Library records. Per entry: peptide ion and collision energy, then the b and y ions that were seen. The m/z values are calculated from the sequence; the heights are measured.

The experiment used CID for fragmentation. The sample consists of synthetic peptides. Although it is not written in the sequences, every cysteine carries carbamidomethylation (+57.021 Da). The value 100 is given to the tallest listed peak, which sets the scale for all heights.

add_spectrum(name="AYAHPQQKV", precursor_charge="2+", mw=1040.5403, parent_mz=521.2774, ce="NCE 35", mzs=[235.108, 246.181, 251.653, 306.145, 368.709, 374.240, 398.690, 404.227, 443.204, 462.738, 485.759, 502.298, 540.257, 599.351, 668.315, 736.410, 796.374, 807.447, 924.469], intensities=[25, 11, 3, 8, 21, 3, 3, 38, 79, 37, 12, 3, 4, 100, 16, 25, 52, 19, 7], annotation=["b2", "y2", "y4++", "b3", "y6++", "y3", "b7++", "y7++", "b4", "b8++", "y8++", "y4", "b5", "y5", "b6", "y6", "b7", "y7", "b8"])

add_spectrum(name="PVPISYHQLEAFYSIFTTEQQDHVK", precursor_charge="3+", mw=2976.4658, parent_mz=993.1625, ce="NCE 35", mzs=[383.240, 498.267, 616.799, 618.325, 626.326, 673.341, 691.859, 716.857, 754.384, 773.390, 794.420, 798.389, 816.906, 871.923, 883.427, 907.441, 922.478, 946.983, 971.963, 984.474, 1028.505, 1035.562, 1085.522, 1092.534, 1112.552, 1161.063, 1164.605, 1232.591, 1235.642, 1240.610, 1242.595, 1286.111, 1298.124, 1342.653, 1345.675, 1366.653, 1382.710, 1391.180, 1432.707], intensities=[5, 11, 11, 5, 11, 5, 11, 11, 21, 11, 11, 5, 11, 11, 21, 16, 84, 11, 16, 37, 11, 5, 42, 16, 5, 42, 11, 53, 16, 16, 21, 42, 11, 11, 11, 11, 21, 100, 11], annotation=["y3", "y4", "y10++", "b11++", "y5", "y11++", "b12++", "y12++", "y6", "b13++", "b7", "y13++", "b14++", "y14++", "y7", "y15++", "b8", "b16++", "y16++", "y8", "y17++", "b9", "y9", "y18++", "b19++", "y19++", "b10", "y10", "b11", "b21++", "y20++", "y21++", "b22++", "y22++", "y11", "b23++", "b12", "y23++", "y12"])

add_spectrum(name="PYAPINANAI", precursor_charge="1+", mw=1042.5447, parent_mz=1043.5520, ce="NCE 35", mzs=[332.160, 429.213, 502.262, 542.297, 656.340, 712.399, 727.377, 783.436, 841.420, 912.457, 946.499], intensities=[5, 5, 4, 19, 12, 100, 29, 42, 18, 36, 2], annotation=["b3", "b4", "y5", "b5", "b6", "y7", "b7", "y8", "b8", "b9", "y9"])

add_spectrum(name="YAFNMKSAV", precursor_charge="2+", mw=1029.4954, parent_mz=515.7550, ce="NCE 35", mzs=[235.108, 382.176, 398.705, 404.250, 421.697, 457.215, 496.219, 535.291, 627.260, 649.334, 755.354, 796.402, 842.387, 867.439, 913.424], intensities=[40, 10, 33, 20, 3, 33, 10, 13, 13, 33, 3, 100, 7, 10, 37], annotation=["b2", "b3", "y7++", "y4", "b7++", "b8++", "b4", "y5", "b5", "y6", "b6", "y7", "b7", "y8", "b8"])

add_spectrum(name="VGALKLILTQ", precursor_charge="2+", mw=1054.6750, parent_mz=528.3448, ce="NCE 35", mzs=[157.097, 228.134, 235.160, 248.124, 341.218, 361.208, 404.786, 414.781, 450.300, 455.310, 469.313, 474.292, 478.811, 582.397, 587.376, 695.481, 715.471, 808.565, 828.555, 899.592, 909.613, 956.614], intensities=[3, 12, 3, 48, 12, 42, 15, 45, 39, 27, 48, 36, 30, 33, 18, 91, 36, 100, 15, 6, 73, 12], annotation=["b2", "b3", "b5++", "y2", "b4", "y3", "b8++", "y7++", "y8++", "b9++", "b5", "y4", "y9++", "b6", "y5", "b7", "y6", "b8", "y7", "y8", "b9", "y9"])

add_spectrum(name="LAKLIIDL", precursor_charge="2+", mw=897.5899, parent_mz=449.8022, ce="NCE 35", mzs=[132.102, 185.128, 247.129, 313.223, 326.741, 360.213, 384.255, 393.260, 426.307, 473.297, 539.392, 586.381, 652.476, 714.476, 767.503, 785.513], intensities=[6, 11, 46, 5, 2, 100, 52, 4, 11, 3, 39, 8, 63, 36, 44, 7], annotation=["y1", "b2", "y2", "b3", "b6++", "y3", "b7++", "y7++", "b4", "y4", "b5", "y5", "b6", "y6", "b7", "y7"])

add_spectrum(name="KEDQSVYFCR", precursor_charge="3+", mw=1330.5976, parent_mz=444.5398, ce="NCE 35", mzs=[241.613, 294.635, 323.144, 335.150, 344.169, 373.172, 416.195, 425.701, 482.218, 499.235, 501.230, 579.250, 588.262, 645.281, 687.331, 744.350, 850.394], intensities=[7, 6, 58, 77, 41, 9, 8, 32, 39, 2, 2, 2, 21, 100, 32, 1, 2], annotation=["y3++", "b5++", "y4++", "y2", "b6++", "b3", "y6++", "b7++", "y3", "b8++", "b4", "b9++", "b5", "y4", "b6", "y5", "b7"])

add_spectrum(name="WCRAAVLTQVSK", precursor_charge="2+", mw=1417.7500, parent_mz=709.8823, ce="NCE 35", mzs=[234.145, 333.213, 347.117, 372.684, 429.226, 458.777, 461.272, 479.750, 503.218, 536.827, 543.779, 562.320, 574.255, 593.313, 616.843, 636.830, 645.293, 675.404, 744.361, 774.472, 845.509, 857.445, 916.546, 958.493, 1072.647, 1086.551, 1185.620, 1232.678, 1272.652], intensities=[27, 21, 4, 3, 6, 3, 10, 11, 15, 11, 34, 44, 7, 16, 13, 8, 37, 41, 64, 16, 13, 84, 17, 42, 8, 71, 100, 1, 31], annotation=["y2", "y3", "b2", "b6++", "b7++", "y9++", "y4", "b8++", "b3", "y10++", "b9++", "y5", "b4", "b10++", "y11++", "b11++", "b5", "y6", "b6", "y7", "y8", "b7", "y9", "b8", "y10", "b9", "b10", "y11", "b11"])